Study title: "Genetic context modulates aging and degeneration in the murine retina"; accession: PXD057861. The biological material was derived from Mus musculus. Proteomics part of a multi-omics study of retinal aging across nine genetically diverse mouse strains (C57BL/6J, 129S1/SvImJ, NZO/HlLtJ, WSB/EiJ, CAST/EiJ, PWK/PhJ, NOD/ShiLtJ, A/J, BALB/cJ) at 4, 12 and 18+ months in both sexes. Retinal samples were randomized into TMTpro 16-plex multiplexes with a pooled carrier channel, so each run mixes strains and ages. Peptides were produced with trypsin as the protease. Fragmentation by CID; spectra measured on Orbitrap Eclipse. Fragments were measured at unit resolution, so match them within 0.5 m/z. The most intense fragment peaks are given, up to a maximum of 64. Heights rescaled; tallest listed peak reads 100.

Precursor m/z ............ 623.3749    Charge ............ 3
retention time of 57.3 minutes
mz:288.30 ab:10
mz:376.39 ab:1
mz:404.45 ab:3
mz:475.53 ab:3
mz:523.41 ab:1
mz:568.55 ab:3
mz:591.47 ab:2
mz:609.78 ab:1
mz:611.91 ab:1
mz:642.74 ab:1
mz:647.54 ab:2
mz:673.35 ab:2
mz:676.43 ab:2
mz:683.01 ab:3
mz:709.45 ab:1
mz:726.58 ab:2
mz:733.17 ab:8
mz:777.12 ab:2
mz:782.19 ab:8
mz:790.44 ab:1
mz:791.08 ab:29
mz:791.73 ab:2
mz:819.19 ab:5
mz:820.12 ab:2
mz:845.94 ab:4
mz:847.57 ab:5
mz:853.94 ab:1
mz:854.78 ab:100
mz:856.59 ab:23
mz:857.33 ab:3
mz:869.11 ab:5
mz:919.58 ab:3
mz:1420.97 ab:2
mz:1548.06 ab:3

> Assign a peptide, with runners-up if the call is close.
[TMTpro]-VLK[TMTpro]GESAASEIR
Estimated probability: 99%

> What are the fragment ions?
y2 at 288.30, b1 at 404.45, b3^2 at 475.53, b5^2 at 568.55, b7^2 at 647.54, y10^2 at 676.43, b8^2 at 683.01, b9^2 at 726.58, y11^2 at 733.17, b10-H2O^2 at 782.19, b10^2 at 791.08, b11^2 at 847.57, y9 at 919.58

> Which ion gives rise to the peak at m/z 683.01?
At m/z 683.01 the ion is b8^2, which denotes the first 8 residues (VLKGESAA), charge 2+.

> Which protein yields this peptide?
Retinol dehydrogenase 12 (Rdh12, Q8BYK4), residues 73 to 84.